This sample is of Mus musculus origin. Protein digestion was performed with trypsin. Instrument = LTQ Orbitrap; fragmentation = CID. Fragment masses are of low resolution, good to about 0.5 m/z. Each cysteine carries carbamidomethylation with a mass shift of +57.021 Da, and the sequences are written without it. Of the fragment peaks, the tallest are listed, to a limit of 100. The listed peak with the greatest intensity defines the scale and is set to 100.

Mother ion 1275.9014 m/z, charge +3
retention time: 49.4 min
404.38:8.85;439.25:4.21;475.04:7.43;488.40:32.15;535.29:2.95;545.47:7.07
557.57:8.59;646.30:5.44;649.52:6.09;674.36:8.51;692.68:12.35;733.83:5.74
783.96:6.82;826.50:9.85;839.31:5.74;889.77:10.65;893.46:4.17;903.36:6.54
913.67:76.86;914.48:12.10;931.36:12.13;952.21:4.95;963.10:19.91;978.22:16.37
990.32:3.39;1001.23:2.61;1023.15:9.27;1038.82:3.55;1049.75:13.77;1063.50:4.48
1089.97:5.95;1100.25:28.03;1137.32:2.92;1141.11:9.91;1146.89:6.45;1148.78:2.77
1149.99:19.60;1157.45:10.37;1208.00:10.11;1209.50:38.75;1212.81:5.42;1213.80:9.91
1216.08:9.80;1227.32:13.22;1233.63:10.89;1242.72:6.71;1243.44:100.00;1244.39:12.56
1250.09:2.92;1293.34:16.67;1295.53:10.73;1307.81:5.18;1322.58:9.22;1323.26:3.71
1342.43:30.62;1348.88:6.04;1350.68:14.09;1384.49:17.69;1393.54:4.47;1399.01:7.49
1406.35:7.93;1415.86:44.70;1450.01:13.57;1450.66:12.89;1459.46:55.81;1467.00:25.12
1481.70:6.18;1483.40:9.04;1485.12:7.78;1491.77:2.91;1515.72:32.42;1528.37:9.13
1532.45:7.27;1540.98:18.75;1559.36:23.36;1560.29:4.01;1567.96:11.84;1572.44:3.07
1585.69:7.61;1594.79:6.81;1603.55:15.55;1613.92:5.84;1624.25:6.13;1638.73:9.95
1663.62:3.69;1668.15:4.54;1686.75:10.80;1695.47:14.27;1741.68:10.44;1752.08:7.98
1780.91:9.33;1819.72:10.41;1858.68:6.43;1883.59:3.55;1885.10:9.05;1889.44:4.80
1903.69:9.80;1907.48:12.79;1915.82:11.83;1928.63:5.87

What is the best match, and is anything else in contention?
YCINSASLSFTPADSSEAEGSGIKESGS[Phospho]PAAADRAEL
Posterior probability: 90%
Close rivals: YCINSASLSFTPADSSEAEGSGIKES[Phospho]GSPAAADRAEL (10%)

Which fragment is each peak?
y4 = 488.40 | y6 = 674.36 | y16²⁺ = 826.50 | y9 = 913.67 | y9+i = 914.48 | y19²⁺ = 963.10 | y11 = 1137.32 | y23-H2O²⁺ = 1141.11 | y23²⁺ = 1149.99 | y24²⁺ = 1208.00 | y26-H3PO4²⁺ = 1242.72 | precursor-H3PO4³⁺ = 1243.44 | y27-H3PO4²⁺ or b25-NH3²⁺ = 1293.34 | y27²⁺ = 1342.43 | y28²⁺ = 1415.86 | y29²⁺ = 1459.46 | y30-H3PO4²⁺ = 1467.00 | y14 = 1481.70 | y30²⁺ = 1515.72 | b30²⁺ = 1540.98 | y31²⁺ = 1559.36 | y32-H2O²⁺ = 1585.69 | y33²⁺ = 1638.73 | y34²⁺ = 1695.47 | y35²⁺ = 1752.08

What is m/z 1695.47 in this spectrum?
m/z 1695.47: y34²⁺, the last 34 residues (NSASLSFTPADSSEAEGSGIKESGSPAAADRAEL), charge 2+.

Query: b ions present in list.
b30.

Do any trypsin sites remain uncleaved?
Count: 2. Location: after K24 and R34.

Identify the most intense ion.
m/z 1243.44 is assigned as precursor-H3PO4³⁺, that is, the whole peptide after loss of phosphoric acid.